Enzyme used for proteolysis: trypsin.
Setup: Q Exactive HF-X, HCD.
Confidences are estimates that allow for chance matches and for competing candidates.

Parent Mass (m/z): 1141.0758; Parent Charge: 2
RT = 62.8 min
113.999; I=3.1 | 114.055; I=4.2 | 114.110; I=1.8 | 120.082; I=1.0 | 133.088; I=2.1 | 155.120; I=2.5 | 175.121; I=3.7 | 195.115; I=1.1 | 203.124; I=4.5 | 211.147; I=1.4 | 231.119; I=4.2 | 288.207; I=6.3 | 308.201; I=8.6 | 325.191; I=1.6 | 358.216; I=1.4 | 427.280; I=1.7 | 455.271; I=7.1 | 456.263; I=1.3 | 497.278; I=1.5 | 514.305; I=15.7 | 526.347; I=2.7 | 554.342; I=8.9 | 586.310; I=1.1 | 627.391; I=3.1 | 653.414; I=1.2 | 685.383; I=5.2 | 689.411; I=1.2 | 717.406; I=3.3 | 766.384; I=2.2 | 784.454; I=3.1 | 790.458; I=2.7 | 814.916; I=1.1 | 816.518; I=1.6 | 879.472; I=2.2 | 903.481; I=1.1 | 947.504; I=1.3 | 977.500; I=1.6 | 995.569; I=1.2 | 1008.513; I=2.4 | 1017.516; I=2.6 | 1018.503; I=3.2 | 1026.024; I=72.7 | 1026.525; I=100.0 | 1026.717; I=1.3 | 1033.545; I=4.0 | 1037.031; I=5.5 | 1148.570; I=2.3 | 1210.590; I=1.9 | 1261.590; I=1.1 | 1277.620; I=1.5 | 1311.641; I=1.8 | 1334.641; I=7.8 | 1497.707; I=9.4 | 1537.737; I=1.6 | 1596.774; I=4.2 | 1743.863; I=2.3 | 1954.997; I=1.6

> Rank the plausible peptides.
VMPPLFVYGEDNEYLPEIR [99%]

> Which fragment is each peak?
120.082  imm F
175.121  y1
195.115  int(PP)
203.124  a2
211.147  int(PL)
231.119  b2
288.207  y2
308.201  int(PPL)
358.216  int(PLF)
455.271  int(PPLF)
497.278  y4-NH3
514.305  y4
554.342  int(PPLFV)
627.391  y5
685.383  b6
717.406  int(PPLFVY)
784.454  b7
790.458  y6
977.500  y16²⁺
1017.516  y17-NH3²⁺
1026.024  y17²⁺
1026.525  y17²⁺ isotope
1033.545  y8
1148.570  y9
1277.620  y10
1334.641  y11
1497.707  y12
1596.774  y13

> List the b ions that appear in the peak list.
b2, b6 and b7.